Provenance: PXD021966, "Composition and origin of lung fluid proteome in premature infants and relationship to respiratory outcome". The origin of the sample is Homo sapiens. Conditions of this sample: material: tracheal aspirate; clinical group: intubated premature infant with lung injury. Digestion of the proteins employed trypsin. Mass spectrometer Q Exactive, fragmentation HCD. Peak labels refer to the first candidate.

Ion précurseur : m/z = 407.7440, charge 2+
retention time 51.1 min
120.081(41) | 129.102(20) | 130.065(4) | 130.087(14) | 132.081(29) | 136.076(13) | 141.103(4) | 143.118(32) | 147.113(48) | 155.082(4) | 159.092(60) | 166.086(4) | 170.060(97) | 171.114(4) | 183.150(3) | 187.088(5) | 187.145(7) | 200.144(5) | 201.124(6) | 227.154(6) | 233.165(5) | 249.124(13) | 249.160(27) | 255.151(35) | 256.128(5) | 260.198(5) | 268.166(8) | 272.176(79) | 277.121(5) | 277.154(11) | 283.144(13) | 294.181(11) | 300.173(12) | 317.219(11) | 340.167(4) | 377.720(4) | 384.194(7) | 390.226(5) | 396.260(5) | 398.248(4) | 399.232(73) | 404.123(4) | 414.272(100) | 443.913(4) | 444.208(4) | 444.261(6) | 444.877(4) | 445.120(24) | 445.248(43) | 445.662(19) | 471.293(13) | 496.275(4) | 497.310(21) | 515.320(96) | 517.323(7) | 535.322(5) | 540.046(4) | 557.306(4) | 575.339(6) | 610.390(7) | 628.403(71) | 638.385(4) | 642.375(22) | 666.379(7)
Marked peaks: 129.102 [y1-H2O]; 130.087 [y1-NH3]; 143.118 [internal GL-CO]; 147.113 [y1]; 155.082 [internal PG]; 159.092 [W immonium]; 171.114 [internal GL]; 249.160 [y5-H2O 2+]; 256.128 [internal TPG]; 260.198 [y2]; 268.166 [internal PGL]; 272.176 [a2]; 300.173 [b2]; 317.219 [y3]; 396.260 [y4-H2O]; 399.232 [precursor-NH3 2+]; 414.272 [y4]; 497.310 [y5-H2O]; 515.320 [y5]; 610.390 [y6-H2O]; 628.403 [y6]
Best candidate: WITPGLK
Reliability: 99%
Mods: none; Calculated mass: 813.4749 Da; Backbone bonds with an ion: 6 of 6; Specificity: one end was not made by the enzyme; Stretches of unproven order: none